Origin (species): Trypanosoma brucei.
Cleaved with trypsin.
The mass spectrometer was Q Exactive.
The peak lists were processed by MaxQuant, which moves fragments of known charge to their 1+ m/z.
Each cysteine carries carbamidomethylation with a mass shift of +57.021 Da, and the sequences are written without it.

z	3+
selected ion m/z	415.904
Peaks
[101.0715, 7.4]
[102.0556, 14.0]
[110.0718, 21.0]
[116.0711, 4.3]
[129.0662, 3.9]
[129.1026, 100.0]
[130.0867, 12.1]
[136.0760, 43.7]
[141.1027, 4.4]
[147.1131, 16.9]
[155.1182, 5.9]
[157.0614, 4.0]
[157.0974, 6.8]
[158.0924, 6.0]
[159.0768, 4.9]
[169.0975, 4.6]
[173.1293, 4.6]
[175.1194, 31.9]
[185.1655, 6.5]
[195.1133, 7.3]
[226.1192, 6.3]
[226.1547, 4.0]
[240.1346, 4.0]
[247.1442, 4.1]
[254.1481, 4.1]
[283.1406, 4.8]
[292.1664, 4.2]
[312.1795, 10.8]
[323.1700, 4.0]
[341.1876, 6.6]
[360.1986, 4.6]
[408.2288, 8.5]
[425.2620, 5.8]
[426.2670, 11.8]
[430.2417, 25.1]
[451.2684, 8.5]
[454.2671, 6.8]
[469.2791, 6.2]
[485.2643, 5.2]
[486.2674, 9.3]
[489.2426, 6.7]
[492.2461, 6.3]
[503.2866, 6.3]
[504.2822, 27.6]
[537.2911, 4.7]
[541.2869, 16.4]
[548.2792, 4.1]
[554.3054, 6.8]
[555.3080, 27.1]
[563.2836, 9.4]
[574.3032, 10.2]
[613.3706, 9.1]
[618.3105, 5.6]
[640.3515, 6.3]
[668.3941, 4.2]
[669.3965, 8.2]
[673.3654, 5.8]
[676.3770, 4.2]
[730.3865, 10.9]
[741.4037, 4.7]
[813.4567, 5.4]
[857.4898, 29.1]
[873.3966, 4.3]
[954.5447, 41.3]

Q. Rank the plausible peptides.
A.
- YKPPQKPPYK: firm, 98%

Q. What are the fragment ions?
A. 129.1026: y1-H2O+ | 136.0760: Y immonium | 954.5447: y8+ | 857.4898: y7+ | 504.2822: y4+ | 147.1131: y1+ | 130.0867: y1-NH3+ | 486.2674: b4+ | 451.2684: internal-KPPQ | 101.0715: Q immonium | 195.1133: b3++ | 292.1664: b2+ | 323.1700: internal-PPQ

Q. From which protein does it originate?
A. Uncharacterized protein (Tb10.61.1260, Q387Y6), residues 45 to 54 (not unique: other genes encoding it, 1).

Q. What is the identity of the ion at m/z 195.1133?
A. m/z 195.1133 is labelled b3++, which refers to the first 3 residues (YKP), charge 2+.